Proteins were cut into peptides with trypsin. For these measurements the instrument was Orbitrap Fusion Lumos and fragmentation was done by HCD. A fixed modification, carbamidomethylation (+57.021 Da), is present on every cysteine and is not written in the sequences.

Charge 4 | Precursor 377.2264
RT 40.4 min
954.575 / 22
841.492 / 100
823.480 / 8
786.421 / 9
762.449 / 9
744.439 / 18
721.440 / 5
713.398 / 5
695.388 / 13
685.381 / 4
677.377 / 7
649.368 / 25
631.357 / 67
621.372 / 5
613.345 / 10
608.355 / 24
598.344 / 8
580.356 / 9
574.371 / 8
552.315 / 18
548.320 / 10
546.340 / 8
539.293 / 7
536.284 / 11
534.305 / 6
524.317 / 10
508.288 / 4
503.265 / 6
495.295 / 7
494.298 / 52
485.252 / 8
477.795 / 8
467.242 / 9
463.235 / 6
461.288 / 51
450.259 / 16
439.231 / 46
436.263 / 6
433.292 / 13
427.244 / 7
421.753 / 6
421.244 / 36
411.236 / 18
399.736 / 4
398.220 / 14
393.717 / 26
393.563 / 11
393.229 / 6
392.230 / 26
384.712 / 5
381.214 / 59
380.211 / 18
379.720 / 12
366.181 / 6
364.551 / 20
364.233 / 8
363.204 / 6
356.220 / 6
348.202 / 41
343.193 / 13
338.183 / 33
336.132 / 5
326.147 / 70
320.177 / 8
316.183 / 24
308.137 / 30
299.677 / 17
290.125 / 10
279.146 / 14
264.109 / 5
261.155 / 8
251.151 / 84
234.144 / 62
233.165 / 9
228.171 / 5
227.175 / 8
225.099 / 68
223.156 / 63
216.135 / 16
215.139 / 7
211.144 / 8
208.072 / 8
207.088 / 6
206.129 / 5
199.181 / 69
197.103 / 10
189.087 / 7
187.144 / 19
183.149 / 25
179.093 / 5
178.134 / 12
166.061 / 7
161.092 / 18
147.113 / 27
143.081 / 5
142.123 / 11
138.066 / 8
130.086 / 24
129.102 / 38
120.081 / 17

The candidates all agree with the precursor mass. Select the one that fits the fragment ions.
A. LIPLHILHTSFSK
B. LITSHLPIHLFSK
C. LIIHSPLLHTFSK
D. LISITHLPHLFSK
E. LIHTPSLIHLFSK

B, which is LITSHLPIHLFSK.

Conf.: 99%
Ion assignments: 120.081 is imm. F, 129.102 is y1-18, 130.086 is y1-17, 147.113 is y1, 199.181 is a2, 216.135 is y2-18, 227.175 is b2, 234.144 is y2, 308.137 is internal-TSH-18, 316.183 is y5^2, 326.147 is internal-TSH, 338.183 is internal-SHL, 348.202 is internal-HLP, 363.204 is y3-18, 364.233 is internal-IHL, 364.551 is y9^3, 381.214 is y3, 393.563 is y10^3, 398.220 is internal-HLF, 421.244 is y7^2, 427.244 is y11^3, 439.231 is internal-ITSH, 461.288 is internal-HLPI, 477.795 is y8^2, 485.252 is internal-HLFS, 494.298 is y4, 524.317 is a5, 534.305 is b5-18, 552.315 is b5, 608.355 is internal-PIHLF, 613.345 is y5-18, 631.357 is y5, 695.388 is internal-PIHLFS, 744.439 is y6, 762.449 is b7, 823.480 is y7-18, 841.492 is y7, 954.575 is y8